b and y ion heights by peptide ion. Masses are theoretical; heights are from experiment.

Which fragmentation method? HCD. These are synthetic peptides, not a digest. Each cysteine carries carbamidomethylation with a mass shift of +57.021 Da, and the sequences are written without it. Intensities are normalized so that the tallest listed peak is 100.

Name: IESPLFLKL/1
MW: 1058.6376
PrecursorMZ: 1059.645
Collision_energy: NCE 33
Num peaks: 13
243.134 23 b2
260.197 75 y2
330.166 51 b3
373.281 29 y3
427.219 55 b4
520.349 48 y4
540.303 64 b5
687.371 100 b6
730.486 70 y6
800.455 34 b7
817.518 35 y7
928.550 11 b8
946.561 23 y8

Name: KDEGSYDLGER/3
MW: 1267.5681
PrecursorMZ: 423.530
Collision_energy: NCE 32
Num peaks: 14
175.119 26 y1
181.095 2 y3^2+
237.637 2 y4^2+
244.129 8 b2
304.162 8 y2
361.183 100 y3
373.172 3 b3
430.193 3 b4
474.267 48 y4
517.225 21 b5
589.294 34 y5
680.289 10 b6
752.357 2 y6
795.316 30 b7

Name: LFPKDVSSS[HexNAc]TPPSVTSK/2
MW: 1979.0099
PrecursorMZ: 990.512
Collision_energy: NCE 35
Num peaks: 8
147.113 3 y1
234.145 4 y2
261.160 4 b2
335.193 12 y3
601.334 3 b5
618.346 7 y6
715.398 100 y7
816.446 14 y8

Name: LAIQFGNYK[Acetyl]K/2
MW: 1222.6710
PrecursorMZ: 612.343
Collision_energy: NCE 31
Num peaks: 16
147.113 7 y1
185.128 51 b2
298.213 10 b3
317.218 18 y2
326.177 2 y5^2+
426.271 5 b4
463.740 5 y7^2+
480.282 12 y3
520.282 5 y8^2+
573.340 2 b5
594.325 7 y4
651.346 52 y5
798.414 100 y6
926.473 42 y7
1039.557 27 y8
1110.594 13 y9

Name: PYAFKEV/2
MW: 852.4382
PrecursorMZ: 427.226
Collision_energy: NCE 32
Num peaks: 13
118.086 26 y1
247.129 5 y2
261.123 76 b2
304.166 24 b5^2+
332.160 100 b3
368.687 55 b6^2+
375.224 89 y3
479.229 24 b4
522.292 38 y4
593.329 40 y5
607.324 15 b5
736.366 3 b6
756.393 44 y6

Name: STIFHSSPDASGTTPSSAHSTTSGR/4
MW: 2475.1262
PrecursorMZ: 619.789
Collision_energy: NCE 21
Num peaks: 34
189.087 7 b2
363.176 6 y11^3+
396.858 4 y12^3+
478.559 6 y15^3+
486.725 10 b9^2+
495.734 1 y10^2+
502.238 4 y16^3+
522.243 21 b10^2+
544.260 100 y11^2+
565.759 17 b11^2+
572.931 14 y18^3+
594.270 7 b12^2+
594.784 41 y12^2+
608.300 3 y6
644.794 9 b13^2+
645.308 36 y13^2+
673.818 69 y14^2+
676.639 1 y21^3+
686.312 21 b21^3+
695.318 4 b14^2+
717.334 39 y15^2+
719.994 3 b22^3+
725.661 4 y22^3+
743.844 3 b15^2+
745.359 1 y7
752.853 9 y16^2+
760.362 11 b7
763.356 13 y23^3+
810.366 3 y17^2+
972.442 9 b9
1043.479 11 b10
1087.513 1 y11
1130.511 3 b11
1187.533 3 b12

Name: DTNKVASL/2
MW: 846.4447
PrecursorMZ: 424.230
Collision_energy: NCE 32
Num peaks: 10
132.102 100 y1
217.082 20 b2
219.134 84 y2
331.125 7 b3
459.220 15 b4
517.334 17 y5
558.288 29 b5
629.325 27 b6
631.377 30 y6
716.357 8 b7

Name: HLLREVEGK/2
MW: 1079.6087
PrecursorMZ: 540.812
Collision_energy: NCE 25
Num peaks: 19
147.113 26 y1
204.134 92 y2
251.150 64 b2
333.177 12 y3
364.234 6 b3
374.727 5 b6^2+
432.245 10 y4
439.248 27 b7^2+
467.759 15 b8^2+
472.282 18 y8^2+
520.335 3 b4
561.288 4 y5
649.378 10 b5
717.389 9 y6
748.446 19 b6
830.473 84 y7
877.489 100 b7
934.510 18 b8
943.557 34 y8

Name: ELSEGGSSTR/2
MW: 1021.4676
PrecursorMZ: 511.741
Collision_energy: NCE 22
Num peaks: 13
175.119 4 y1
243.134 32 b2
276.167 5 y2
330.166 8 b3
347.162 6 y7^2+
363.199 13 y3
390.678 41 y8^2+
450.231 16 y4
459.209 5 b4
507.252 29 y5
564.274 100 y6
693.316 29 y7
780.348 85 y8

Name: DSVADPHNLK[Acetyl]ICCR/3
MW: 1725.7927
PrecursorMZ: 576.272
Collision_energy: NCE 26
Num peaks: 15
203.066 7 b2
302.135 4 b3
373.172 2 b4
488.199 1 b5
495.180 4 y3
571.781 10 y8^2+
608.264 4 y4
620.308 100 y9^2+
677.821 10 y10^2+
713.340 53 y11^2+
762.874 24 y12^2+
778.370 4 y5
806.390 1 y13^2+
891.454 3 y6
1005.497 7 y7